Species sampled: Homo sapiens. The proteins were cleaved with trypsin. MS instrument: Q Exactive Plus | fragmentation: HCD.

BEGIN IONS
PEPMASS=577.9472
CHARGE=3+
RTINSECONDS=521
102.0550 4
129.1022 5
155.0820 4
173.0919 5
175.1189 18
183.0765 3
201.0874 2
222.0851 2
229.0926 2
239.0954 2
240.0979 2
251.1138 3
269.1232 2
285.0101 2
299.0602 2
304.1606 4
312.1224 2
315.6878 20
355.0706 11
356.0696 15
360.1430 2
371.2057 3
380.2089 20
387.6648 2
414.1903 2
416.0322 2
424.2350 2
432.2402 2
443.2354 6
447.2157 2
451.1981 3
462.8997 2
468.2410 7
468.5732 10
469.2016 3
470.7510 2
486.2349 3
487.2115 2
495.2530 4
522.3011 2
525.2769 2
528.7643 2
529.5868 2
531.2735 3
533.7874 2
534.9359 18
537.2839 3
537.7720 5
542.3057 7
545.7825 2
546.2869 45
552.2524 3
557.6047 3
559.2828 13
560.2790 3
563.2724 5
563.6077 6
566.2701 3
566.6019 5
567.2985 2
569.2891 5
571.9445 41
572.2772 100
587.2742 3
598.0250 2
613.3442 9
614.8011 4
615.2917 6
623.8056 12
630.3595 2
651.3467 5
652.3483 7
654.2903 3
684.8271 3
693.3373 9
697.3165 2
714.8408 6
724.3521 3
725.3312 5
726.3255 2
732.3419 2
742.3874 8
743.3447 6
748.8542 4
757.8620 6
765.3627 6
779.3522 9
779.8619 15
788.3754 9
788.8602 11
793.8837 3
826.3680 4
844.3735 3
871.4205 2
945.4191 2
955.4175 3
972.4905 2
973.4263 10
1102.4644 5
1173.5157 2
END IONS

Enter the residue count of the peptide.
Residues: 15.

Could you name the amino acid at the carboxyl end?
R, that is, arginine.

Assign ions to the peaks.
572.2772: parent-NH3+++
571.9445: parent-H2O+++
380.2089: y6++
315.6878: y5++
175.1189: y1+
534.9359: y14+++
559.2828: y10++
623.8056: y11++
973.4263: b9+
468.5732: y12+++ 13C
779.3522: b14++
693.3373: y12-NH3++
613.3442: y5-NH3+
742.3874: y6-NH3+
468.2410: y12+++
542.3057: y4-NH3+
443.2354: y3-NH3+
757.8620: y13-NH3++
615.2917: y11-NH3++
743.3447: b7+
714.8408: b13++
173.0919: a2+
725.3312: b7-H2O+
1102.4644: b10+
495.2530: y8++
102.0550: a1+
826.3680: b8-H2O+
614.8011: y11-H2O++
304.1606: y2+
844.3735: b8+
955.4175: b9-H2O+
654.2903: b6-H2O+
469.2016: b4-NH3+
183.0765: b2-H2O+
486.2349: b4+
371.2057: y6-H2O++
312.1224: b3-H2O+
201.0874: b2+
487.2115: b9++
972.4905: y8-NH3+
630.3595: y5+
871.4205: y7-NH3+
1173.5157: b11+
360.1430: int. TEE

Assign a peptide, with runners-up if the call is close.
EAEREGATEEAVRER
Reliability: 99%